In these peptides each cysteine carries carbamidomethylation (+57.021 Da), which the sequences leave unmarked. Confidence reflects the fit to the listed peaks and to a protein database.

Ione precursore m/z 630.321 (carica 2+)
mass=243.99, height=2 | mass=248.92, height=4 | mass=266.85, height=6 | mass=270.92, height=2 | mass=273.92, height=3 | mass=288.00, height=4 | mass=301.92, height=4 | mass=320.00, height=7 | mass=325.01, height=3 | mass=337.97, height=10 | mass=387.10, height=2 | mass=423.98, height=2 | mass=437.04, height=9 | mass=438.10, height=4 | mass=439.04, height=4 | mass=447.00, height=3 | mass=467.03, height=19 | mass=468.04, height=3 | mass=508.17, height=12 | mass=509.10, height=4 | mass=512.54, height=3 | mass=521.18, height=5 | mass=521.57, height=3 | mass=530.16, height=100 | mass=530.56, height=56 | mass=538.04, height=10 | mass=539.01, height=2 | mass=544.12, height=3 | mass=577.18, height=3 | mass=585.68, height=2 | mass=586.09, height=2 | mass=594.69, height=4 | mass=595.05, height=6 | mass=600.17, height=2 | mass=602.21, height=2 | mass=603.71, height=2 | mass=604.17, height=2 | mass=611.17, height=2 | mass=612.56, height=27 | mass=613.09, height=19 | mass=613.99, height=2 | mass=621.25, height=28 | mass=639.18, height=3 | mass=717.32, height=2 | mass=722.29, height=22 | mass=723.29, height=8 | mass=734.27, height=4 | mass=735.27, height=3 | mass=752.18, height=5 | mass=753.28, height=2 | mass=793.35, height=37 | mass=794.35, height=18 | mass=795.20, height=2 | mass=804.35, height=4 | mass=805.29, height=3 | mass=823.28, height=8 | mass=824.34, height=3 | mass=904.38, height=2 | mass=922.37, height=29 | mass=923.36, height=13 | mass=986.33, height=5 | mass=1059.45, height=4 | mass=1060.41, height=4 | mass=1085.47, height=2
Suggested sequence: AEHEATLAYVR 0.99
Molecular formula: C55H86N16O18 | Theoretical neutral mass: 1258.6306 Da | Cleavages seen: 10 of 10 | Neutral mass: 1258.627 Da | Order not shown by the fragments: none
Peak identities:
273.92  y2
320.00  b3-H2O
337.97  b3
437.04  y3
438.10  y3 13C
467.03  b4
468.04  b4 13C
508.17  y4
509.10  y4 13C
530.16  y9++
538.04  b5
539.01  b5 13C
594.69  y10++
604.17  y5-NH3
621.25  y5
639.18  b6
722.29  y6
723.29  y6 13C
734.27  b7-H2O
735.27  b7-H2O 13C
752.18  b7
753.28  b7 13C
793.35  y7
794.35  y7 13C
823.28  b8
824.34  b8 13C
904.38  y8-H2O
922.37  y8
923.36  y8 13C
986.33  b9
1059.45  y9
1060.41  y9 13C
1085.47  b10

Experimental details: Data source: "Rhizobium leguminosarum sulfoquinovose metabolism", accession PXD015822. The specimen is from Rhizobium cf. leguminosarum. Sample conditions: material: whole cell lysate; treatment: sulfoquinovose. Protein digestion was performed with trypsin. Instrument and fragmentation method: LTQ Orbitrap Elite, CID. Expect fragment mass errors of up to 0.5 m/z.